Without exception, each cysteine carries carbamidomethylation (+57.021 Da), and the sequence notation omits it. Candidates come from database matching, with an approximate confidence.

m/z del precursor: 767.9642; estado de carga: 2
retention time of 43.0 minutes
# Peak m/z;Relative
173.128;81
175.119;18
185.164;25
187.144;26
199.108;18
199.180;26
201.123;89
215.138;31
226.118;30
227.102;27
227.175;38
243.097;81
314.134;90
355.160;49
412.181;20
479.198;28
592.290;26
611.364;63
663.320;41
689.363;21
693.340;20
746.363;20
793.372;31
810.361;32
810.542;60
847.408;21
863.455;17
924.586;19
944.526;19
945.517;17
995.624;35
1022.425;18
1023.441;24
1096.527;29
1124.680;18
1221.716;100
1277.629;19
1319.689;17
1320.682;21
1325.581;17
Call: SILPEANPLLQIVK 0.90
Calculated mass: 1533.9130 Da
Mass error: +0.5 ppm
Matched intensity: 34%
Bonds covered: 5 of 13
Order not shown by the fragments: S1-I2, P4-E5, P8-K14
Identified fragments: y11 at 1221.716; b2 at 201.123; a2 at 173.128; y11++ at 611.364; y7 at 810.542; y9 at 995.624; int(PEAN) at 412.181; y8 at 924.586

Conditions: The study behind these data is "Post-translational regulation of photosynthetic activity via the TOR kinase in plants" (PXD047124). Taxon: Nicotiana benthamiana. Experimental condition: material: leaf; treatment: biotin labelling; extract: streptavidin enrichment of biotinylated proteins. Digested with trypsin. The fragmentation method was HCD, and the measurements were made on Q Exactive.